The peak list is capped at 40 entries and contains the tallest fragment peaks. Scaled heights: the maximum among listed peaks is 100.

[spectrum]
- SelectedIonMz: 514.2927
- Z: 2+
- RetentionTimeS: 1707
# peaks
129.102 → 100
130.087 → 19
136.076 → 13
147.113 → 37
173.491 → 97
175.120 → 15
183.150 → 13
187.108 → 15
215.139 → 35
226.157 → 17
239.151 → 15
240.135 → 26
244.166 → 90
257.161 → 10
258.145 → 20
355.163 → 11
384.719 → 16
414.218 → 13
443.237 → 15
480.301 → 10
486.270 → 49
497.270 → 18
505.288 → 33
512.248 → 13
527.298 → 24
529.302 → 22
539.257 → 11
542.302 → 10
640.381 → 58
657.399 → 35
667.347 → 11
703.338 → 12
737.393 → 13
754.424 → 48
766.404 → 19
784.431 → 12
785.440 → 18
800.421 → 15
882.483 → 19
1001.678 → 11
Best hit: ELQKGEVPK, 0.99
Molecular formula: C45H78N12O15; Share of listed intensity explained: 45%; Bonds covered: 5 of 8; Organism: Homo sapiens; Precursor neutral mass: 1026.571 Da; Stretches of unproven order: E1-L2, G5-V7
Ions assigned: y1 at 147.113, y2 at 244.166, y5 at 529.302, y6 at 657.399, y7 at 785.440, b7 at 784.431, y1-H2O at 129.102, y1-NH3 at 130.087, y2-H2O at 226.157, y7-NH3(2+) at 384.719, b6-H2O at 667.347, b7-H2O at 766.404, a2 at 215.139, precursor-H2O(2+) at 505.288

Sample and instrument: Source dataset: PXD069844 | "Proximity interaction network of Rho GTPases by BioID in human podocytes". The sample derives from Homo sapiens. Experimental condition: material: immortalized podocytes, streptavidin pulldown; treatment: BioID bait Cdc42; genotype: wild type. The protease used was trypsin. Instrument used: Orbitrap Fusion.